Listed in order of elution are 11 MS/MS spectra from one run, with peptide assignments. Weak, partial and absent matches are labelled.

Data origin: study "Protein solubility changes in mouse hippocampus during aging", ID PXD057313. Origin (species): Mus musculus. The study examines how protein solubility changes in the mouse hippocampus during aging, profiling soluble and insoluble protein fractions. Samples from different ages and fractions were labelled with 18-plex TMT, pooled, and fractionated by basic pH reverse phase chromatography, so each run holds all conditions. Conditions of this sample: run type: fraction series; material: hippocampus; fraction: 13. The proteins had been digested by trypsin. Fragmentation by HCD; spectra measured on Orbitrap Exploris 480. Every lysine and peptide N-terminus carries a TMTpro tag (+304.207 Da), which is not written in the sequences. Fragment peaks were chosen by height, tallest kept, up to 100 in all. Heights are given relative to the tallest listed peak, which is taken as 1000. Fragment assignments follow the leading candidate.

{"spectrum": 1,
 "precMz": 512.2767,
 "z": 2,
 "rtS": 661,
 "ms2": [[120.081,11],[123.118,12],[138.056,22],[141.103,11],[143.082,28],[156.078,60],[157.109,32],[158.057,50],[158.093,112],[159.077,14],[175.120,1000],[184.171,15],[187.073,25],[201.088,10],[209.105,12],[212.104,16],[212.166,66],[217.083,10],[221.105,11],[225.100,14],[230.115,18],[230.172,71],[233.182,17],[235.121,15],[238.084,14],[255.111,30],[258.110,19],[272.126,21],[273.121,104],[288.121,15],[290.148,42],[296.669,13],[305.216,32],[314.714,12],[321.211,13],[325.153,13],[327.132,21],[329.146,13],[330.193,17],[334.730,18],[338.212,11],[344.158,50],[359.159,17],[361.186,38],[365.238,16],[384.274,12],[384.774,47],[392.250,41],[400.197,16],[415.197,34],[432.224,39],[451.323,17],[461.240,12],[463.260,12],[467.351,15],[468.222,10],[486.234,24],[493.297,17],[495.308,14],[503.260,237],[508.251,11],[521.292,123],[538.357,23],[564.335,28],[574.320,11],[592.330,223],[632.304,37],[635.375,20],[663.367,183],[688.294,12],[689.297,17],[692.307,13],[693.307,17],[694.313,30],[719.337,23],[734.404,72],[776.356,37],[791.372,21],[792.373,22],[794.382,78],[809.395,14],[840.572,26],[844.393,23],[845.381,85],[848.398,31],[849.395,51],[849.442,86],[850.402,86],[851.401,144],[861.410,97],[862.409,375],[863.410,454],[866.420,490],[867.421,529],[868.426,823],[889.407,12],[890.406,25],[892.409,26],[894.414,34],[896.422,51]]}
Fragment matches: 175.120 is y1 +R, 290.148 is y2 +D, 361.186 is y3 +A, 432.224 is y4 +A, 503.260 is y5 +A, 632.304 is y6 +E, 392.250 is b1 +S, 521.292 is b2 +E, 592.330 is b3 +A, 663.367 is b4 +A, 734.404 is b5 +A, 157.109 is y1-H2O, 158.093 is y1-NH3, 273.121 is y2-NH3, 344.158 is y3-NH3, 415.197 is y4-NH3, 486.234 is y5-NH3, 574.320 is b3-H2O, 493.297 is a2, 564.335 is a3, 635.375 is a4, 258.110 is internal AAD, 272.126 is internal EAA, 329.146 is internal AAAD, 305.216 is intact tag
Assignment: SEAAADR
Confidence in the match: low
Also possible: SAEAADR (very low)
Observed mass: 1022.539 Da

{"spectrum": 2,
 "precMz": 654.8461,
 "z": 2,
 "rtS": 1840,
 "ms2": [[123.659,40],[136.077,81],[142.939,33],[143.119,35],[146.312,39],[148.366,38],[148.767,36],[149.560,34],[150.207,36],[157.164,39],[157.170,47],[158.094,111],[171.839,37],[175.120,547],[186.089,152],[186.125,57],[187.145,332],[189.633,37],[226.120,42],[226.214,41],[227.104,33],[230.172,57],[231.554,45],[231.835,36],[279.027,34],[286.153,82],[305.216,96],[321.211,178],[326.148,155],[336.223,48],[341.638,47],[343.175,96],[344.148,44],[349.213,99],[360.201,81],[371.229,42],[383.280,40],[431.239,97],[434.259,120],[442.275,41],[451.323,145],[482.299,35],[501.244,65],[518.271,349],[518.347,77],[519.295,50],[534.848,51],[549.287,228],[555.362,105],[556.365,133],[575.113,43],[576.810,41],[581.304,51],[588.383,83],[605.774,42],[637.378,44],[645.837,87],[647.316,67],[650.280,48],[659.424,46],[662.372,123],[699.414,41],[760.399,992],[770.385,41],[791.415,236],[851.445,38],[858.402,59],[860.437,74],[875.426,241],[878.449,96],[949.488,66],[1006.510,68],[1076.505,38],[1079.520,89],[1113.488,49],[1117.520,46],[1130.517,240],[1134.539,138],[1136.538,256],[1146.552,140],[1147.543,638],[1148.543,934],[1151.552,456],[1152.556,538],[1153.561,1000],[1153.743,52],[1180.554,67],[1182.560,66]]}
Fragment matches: 175.120 is y1 +R, 360.201 is y3 +GQ, 431.239 is y4 +A, 518.271 is y5 +S, 647.316 is y6 +E, 760.399 is y7 +L, 875.426 is y8 +D, 434.259 is b1 +E, 549.287 is b2 +D, 662.372 is b3 +L, 791.415 is b4 +E, 878.449 is b5 +S, 949.488 is b6 +A, 1006.510 is b7 +G, 158.094 is y1-NH3, 286.153 is y2-NH3, 343.175 is y3-NH3, 501.244 is y5-NH3, 858.402 is y8-NH3, 860.437 is b5-H2O, 645.837 is p-H2O++, 305.216 is intact tag
Assignment: EDLESAGQR
Confidence in the match: very high
Also possible: nothing close
Theoretical neutral mass: 1307.6642 Da; Source protein: Capping protein-inhibiting regulator of actin dynamics (Cracd, Q5PR69); Protein positions: 525-533; Observed mass: 1307.678 Da; Order not fixed by the main ion series: none

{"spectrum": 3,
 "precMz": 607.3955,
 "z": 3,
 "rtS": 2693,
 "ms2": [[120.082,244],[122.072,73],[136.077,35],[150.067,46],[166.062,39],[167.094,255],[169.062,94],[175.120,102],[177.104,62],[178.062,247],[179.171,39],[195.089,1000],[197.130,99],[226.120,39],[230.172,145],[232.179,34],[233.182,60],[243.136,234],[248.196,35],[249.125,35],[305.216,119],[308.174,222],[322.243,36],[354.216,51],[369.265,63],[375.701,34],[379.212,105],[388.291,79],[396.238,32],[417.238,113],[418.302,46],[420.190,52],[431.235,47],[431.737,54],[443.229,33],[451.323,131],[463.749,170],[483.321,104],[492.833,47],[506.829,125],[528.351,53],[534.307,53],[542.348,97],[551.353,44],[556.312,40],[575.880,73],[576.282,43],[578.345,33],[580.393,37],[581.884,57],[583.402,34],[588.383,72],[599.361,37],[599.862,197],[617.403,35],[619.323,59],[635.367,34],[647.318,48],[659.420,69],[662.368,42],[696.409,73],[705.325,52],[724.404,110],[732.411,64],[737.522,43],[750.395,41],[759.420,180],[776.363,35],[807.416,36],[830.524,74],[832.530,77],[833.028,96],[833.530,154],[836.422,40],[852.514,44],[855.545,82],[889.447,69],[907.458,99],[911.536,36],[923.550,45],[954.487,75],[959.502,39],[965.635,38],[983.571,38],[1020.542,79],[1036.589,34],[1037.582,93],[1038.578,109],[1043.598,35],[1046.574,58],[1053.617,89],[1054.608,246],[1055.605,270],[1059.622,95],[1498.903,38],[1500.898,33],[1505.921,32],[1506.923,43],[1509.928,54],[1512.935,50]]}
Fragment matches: 451.323 is y1 +K, 588.383 is y2 +H, 659.420 is y3 +A, 855.545 is y5 +PV, 737.522 is b1 +K, 369.265 is b1++, 965.635 is b3 +VE, 483.321 is b3++, 305.216 is intact tag
Assignment: KVEPVAHK
Confidence in the match: low
Also possible: nothing close
Observed mass: 1819.165 Da

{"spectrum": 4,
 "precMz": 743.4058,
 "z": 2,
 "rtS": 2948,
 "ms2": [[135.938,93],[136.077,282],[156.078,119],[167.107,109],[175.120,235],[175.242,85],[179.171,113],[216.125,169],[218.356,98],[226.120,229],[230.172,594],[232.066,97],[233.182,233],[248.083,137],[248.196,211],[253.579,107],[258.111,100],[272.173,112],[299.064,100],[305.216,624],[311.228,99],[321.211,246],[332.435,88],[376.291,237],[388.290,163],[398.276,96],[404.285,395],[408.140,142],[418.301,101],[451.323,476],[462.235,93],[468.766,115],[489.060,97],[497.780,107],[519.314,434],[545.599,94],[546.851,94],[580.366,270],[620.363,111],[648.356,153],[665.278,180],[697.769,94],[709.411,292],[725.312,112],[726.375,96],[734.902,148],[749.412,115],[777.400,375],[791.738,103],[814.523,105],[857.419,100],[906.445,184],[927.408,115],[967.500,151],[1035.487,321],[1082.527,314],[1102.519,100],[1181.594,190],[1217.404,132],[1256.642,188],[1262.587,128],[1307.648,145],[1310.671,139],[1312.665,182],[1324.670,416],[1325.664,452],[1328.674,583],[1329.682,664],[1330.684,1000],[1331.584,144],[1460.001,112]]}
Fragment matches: 451.323 is y1 +K, 580.366 is y2 +E, 709.411 is y3 +E, 967.500 is y5 +EE, 1082.527 is y6 +D, 404.285 is b1 +V, 519.314 is b2 +D, 648.356 is b3 +E, 777.400 is b4 +E, 906.445 is b5 +E, 1035.487 is b6 +E, 376.291 is a1, 620.363 is a3, 305.216 is intact tag
Assignment: VDEEEEK
Confidence in the match: high
Also possible: nothing close
Theoretical neutral mass: 1484.7855 Da; Source protein: R3H and coiled-coil domain-containing protein 1 (R3hcc1, Q8BSI6); Protein positions: 280-286; Observed mass: 1484.797 Da; Order not fixed by the main ion series: none

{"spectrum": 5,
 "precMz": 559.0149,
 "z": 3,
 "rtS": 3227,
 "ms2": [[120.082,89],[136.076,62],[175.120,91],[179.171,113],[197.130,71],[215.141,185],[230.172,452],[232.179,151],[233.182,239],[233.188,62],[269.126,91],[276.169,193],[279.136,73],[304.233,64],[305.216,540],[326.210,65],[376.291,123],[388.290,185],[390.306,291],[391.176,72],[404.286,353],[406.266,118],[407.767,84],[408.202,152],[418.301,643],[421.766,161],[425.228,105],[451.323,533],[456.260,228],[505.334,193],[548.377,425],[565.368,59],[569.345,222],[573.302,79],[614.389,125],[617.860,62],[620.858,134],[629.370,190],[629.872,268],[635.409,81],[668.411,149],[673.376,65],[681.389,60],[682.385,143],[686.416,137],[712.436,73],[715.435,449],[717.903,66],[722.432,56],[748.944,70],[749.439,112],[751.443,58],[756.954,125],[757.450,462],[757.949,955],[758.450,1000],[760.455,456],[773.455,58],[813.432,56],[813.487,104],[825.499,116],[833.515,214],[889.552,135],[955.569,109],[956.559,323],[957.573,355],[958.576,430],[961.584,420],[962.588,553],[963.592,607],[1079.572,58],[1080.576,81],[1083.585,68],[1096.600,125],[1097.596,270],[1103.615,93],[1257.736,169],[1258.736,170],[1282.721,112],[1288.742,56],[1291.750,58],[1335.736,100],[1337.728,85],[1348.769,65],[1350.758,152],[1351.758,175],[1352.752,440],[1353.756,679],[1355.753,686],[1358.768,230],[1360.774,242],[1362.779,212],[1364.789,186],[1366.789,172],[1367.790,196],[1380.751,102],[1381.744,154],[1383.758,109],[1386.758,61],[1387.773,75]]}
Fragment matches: 451.323 is y1 +K, 548.377 is y2 +P, 635.409 is y3 +S, 833.515 is y5 +PT, 1257.736 is y9, 629.370 is y9++, 418.301 is b1 +L, 686.416 is b4 +PGN, 421.766 is b5++ +R, 620.858 is y9-NH3++, 668.411 is b4-H2O, 825.499 is b5-NH3, 390.306 is a1, 305.216 is intact tag, 629.872 is y9++ iso1, 1258.736 is y9 iso1
Assignment: LPGNRPTSPK
Confidence in the match: moderate
Also possible: nothing close
Observed mass: 1674.023 Da

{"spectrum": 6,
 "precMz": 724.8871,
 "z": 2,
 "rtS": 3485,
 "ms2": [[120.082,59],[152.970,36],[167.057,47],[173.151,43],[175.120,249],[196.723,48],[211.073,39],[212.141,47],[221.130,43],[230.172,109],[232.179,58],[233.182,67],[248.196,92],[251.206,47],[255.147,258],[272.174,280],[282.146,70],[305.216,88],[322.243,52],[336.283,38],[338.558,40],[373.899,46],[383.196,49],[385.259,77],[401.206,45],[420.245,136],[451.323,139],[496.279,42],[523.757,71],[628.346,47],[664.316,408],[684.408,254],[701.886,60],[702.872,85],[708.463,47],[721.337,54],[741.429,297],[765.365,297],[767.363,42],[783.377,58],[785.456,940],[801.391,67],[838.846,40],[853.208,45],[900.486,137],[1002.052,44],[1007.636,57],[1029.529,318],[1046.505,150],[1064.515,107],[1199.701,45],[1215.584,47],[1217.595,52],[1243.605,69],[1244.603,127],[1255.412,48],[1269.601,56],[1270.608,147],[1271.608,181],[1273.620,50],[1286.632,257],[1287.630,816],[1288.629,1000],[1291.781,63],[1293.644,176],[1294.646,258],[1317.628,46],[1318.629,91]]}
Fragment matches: 175.120 is y1 +R, 272.174 is y2 +P, 385.259 is y3 +I, 684.408 is y6 +PTT, 785.456 is y7 +T, 900.486 is y8 +D, 1029.529 is y9 +E, 420.245 is b1 +D, 664.316 is b3 +ED, 765.365 is b4 +T, 1064.515 is b7 +PTT, 255.147 is y2-NH3, 1046.505 is b7-H2O, 401.206 is internal TPTT, 305.216 is intact tag
Assignment: DEDTPTTIPR
Confidence in the match: high
Also possible: nothing close
Theoretical neutral mass: 1447.7479 Da; Source protein: Storkhead-box protein 2 (Stox2, Q499E5); Protein positions: 299-308; Observed mass: 1447.760 Da; Order not fixed by the main ion series: P5-T7

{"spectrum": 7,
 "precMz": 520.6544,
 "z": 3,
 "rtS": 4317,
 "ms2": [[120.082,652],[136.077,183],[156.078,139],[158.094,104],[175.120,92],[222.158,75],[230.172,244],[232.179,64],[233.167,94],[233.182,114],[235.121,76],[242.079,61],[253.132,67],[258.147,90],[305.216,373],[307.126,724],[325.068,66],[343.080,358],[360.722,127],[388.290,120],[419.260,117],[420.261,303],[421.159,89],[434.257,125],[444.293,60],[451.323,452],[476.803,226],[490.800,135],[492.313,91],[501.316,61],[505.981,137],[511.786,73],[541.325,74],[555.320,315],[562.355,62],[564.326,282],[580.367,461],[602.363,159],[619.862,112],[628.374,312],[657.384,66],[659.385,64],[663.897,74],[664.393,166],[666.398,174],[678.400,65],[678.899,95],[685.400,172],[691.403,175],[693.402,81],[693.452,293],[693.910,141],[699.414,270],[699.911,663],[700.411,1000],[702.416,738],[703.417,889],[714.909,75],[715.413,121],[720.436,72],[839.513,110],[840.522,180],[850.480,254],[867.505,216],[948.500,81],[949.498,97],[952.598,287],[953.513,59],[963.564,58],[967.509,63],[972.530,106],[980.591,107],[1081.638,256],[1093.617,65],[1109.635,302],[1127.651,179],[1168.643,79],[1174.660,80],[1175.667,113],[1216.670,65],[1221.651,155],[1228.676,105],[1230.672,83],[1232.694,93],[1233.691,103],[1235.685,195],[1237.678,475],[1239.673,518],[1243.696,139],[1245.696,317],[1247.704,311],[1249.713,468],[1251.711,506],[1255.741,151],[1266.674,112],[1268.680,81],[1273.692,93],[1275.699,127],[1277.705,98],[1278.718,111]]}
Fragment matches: 451.323 is y1 +K, 580.367 is y2 +E, 693.452 is y3 +L, 840.522 is y4 +F, 720.436 is b4, 360.722 is b4++, 867.505 is b5 +F, 434.257 is b5++, 980.591 is b6 +L, 490.800 is b6++, 1109.635 is b7 +E, 555.320 is b7++, 562.355 is y2-H2O, 1081.638 is y7-H2O, 501.316 is b2-NH3, 602.363 is b3-NH3, 703.417 is b4-NH3, 850.480 is b5-NH3, 963.564 is b6-NH3, 839.513 is a5, 952.598 is a6, 120.082 is immonium F, 305.216 is intact tag
Assignment: RGTTFLEK
Confidence in the match: low
Also possible: nothing close
Observed mass: 1558.941 Da

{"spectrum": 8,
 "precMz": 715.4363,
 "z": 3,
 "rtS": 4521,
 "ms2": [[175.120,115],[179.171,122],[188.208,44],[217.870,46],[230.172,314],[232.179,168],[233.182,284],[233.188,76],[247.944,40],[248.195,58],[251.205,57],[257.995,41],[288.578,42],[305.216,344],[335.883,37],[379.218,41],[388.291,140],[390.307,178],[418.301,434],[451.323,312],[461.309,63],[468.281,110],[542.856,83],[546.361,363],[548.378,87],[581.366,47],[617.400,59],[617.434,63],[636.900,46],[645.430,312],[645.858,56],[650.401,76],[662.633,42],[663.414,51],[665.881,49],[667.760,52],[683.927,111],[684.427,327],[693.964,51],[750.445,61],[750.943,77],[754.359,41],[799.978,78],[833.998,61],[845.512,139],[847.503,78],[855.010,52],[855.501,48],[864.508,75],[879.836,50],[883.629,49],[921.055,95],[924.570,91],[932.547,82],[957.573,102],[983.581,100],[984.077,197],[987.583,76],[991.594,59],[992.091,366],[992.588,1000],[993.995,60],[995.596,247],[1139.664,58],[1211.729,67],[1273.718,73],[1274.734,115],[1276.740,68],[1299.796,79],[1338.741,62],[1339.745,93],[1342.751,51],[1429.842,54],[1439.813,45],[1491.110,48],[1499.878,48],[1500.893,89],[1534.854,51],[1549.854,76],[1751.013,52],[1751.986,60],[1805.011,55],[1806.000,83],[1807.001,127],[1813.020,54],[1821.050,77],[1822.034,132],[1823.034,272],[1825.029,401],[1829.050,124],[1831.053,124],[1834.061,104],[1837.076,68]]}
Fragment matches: 451.323 is y1 +K, 883.629 is y2 +K, 542.856 is y4++ +NS, 1299.796 is y6 +SQ, 650.401 is y6++, 1499.878 is y8 +AE, 750.445 is y8++, 799.978 is y9++ +V, 418.301 is b1 +L, 546.361 is b2 +Q, 645.430 is b3 +V, 845.512 is b5 +AE, 932.547 is b6 +S, 847.503 is b10++, 855.010 is y10-H2O++, 855.501 is y10-NH3++, 390.307 is a1, 617.434 is a3, 305.216 is intact tag, 750.943 is y8++ iso1
Assignment: LQVAESQNSKK
Confidence in the match: moderate
Also possible: nothing close
Observed mass: 2143.287 Da

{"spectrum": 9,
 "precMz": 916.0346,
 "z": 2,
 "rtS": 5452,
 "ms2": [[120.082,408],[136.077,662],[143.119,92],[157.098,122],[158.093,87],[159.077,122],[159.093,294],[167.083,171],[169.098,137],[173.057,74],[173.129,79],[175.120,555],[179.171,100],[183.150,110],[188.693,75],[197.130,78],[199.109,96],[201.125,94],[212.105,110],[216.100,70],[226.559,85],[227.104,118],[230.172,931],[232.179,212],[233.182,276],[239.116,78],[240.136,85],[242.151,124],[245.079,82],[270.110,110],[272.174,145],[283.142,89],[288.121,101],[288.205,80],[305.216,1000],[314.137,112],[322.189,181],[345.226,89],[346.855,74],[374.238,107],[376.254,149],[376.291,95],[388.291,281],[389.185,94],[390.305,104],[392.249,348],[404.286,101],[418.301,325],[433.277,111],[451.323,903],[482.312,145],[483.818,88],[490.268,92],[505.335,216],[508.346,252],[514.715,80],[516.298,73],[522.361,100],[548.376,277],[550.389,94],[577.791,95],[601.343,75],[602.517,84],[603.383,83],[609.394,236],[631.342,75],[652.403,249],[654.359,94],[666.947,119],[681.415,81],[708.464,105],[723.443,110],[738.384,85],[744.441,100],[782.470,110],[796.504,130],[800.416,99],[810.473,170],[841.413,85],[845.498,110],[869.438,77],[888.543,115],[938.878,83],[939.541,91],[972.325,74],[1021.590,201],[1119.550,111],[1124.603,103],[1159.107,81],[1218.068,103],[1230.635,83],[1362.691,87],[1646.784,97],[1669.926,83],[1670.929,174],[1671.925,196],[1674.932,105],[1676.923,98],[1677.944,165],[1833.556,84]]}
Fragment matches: 451.323 is y1 +K, 508.346 is y2 +G, 609.394 is y3 +T, 708.464 is y4 +V, 1021.590 is y7 +PES, 392.249 is b1 +S, 505.335 is b2 +I, 652.403 is b3 +F, 723.443 is b4 +A, 810.473 is b5 +S, 120.082 is immonium F, 305.216 is intact tag
Assignment: SIFASPESVTGK
Confidence in the match: very high
Also possible: nothing close
Theoretical neutral mass: 1830.0384 Da; Source protein: Survival of motor neuron-related-splicing factor 30 (Smndc1, Q8BGT7); Protein positions: 197-208; Observed mass: 1830.055 Da; Order not fixed by the main ion series: P6-S8

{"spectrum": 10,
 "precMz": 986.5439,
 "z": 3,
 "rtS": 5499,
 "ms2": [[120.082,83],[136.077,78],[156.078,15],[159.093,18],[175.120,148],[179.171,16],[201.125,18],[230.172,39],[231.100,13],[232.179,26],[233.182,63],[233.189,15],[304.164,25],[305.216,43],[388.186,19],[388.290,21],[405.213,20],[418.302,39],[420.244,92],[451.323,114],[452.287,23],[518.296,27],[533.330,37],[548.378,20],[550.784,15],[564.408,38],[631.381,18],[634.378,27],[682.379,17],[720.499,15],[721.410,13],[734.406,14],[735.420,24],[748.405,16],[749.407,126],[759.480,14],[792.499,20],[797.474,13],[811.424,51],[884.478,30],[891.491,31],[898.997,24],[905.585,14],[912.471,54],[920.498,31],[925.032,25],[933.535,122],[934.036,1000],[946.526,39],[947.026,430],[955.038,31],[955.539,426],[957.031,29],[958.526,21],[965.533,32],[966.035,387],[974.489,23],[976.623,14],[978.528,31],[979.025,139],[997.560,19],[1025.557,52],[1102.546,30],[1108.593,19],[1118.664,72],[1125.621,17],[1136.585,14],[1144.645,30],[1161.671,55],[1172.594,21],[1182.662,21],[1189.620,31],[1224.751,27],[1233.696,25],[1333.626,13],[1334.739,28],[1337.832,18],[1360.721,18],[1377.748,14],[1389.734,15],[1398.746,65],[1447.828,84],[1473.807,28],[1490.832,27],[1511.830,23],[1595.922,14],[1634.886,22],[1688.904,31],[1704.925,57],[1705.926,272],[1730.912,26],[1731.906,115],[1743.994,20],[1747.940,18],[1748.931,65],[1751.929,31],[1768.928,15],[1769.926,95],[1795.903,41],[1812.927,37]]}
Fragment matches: 175.120 is y1 +R, 735.420 is y7, 1224.751 is y9 +GK, 1337.832 is y10 +L, 1595.922 is y12 +EE, 452.287 is b1 +F, 682.379 is b3 +TE, 811.424 is b4 +E, 974.489 is b5 +Y, 1102.546 is b6 +Q, 120.082 is immonium F, 136.077 is immonium Y, 305.216 is intact tag
Assignment: FTEEYQLFEELGKGAFSVVR
Confidence in the match: high
Also possible: nothing close
Theoretical neutral mass: 2956.5832 Da; Source protein: Calcium/calmodulin-dependent protein kinase type II subunit alpha (Camk2a, P11798); Protein positions: 9-28; Observed mass: 2956.610 Da; Order not fixed by the main ion series: T2-E3, L7-F8, G12-K13, G14-V19

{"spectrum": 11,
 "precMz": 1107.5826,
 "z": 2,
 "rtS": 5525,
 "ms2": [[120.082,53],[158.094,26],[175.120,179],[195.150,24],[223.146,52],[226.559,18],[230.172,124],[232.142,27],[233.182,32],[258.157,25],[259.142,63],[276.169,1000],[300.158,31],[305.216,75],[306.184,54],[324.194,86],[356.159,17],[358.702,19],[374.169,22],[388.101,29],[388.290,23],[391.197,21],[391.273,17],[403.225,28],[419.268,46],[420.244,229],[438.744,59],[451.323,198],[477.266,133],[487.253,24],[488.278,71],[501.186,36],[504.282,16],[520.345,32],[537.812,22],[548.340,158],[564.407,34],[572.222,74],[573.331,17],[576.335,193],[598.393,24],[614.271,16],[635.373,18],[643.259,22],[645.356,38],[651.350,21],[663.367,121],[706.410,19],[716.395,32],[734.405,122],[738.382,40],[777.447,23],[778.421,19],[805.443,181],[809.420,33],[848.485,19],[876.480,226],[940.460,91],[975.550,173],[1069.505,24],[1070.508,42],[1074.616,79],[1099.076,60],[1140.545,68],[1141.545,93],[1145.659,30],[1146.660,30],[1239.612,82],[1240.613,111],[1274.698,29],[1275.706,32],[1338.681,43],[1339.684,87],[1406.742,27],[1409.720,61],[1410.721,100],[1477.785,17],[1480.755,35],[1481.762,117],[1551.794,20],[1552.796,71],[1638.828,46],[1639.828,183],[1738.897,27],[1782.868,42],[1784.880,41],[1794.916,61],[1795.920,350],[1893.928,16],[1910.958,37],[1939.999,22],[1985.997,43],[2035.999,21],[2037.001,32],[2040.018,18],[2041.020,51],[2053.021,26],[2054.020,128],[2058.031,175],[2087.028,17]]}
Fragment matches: 175.120 is y1 +R, 276.169 is y2 +T, 391.197 is y3 +D, 504.282 is y4 +L, 651.350 is y5 +F, 738.382 is y6 +S, 809.420 is y7 +A, 940.460 is y8 +M, 1069.505 is y9 +E, 1140.545 is y10 +A, 1239.612 is y11 +V, 1338.681 is y12 +V, 1409.720 is y13 +A, 1480.755 is y14 +A, 1551.794 is y15 +A, 1638.828 is y16 +S, 1794.916 is y18 +GV, 420.244 is b1 +D, 477.266 is b2 +G, 576.335 is b3 +V, 663.367 is b4 +S, 734.405 is b5 +A, 805.443 is b6 +A, 876.480 is b7 +A, 975.550 is b8 +V, 1074.616 is b9 +V, 1145.659 is b10 +A, 1274.698 is b11 +E, 158.094 is y1-NH3, 258.157 is y2-H2O, 259.142 is y2-NH3, 374.169 is y3-NH3, 487.253 is y4-NH3, 645.356 is b4-H2O, 716.395 is b5-H2O, 548.340 is a3, 635.373 is a4, 706.410 is a5, 777.447 is a6, 848.485 is a7, 1099.076 is p-NH3++, 300.158 is internal VAE, 120.082 is immonium F, 305.216 is intact tag, 1141.545 is y10 iso1, 1146.660 is b10 iso1, 1240.613 is y11 iso1, 1275.706 is b11 iso1, 1410.721 is y13 iso1
Assignment: DGVSAAAVVAEMASFLDTR
Confidence in the match: very high
Also possible: nothing close
Theoretical neutral mass: 2213.1323 Da; Source protein: Glucose 1,6-bisphosphate synthase (Pgm2l1, Q8CAA7); Protein positions: 448-466; Observed mass: 2213.151 Da; Order not fixed by the main ion series: none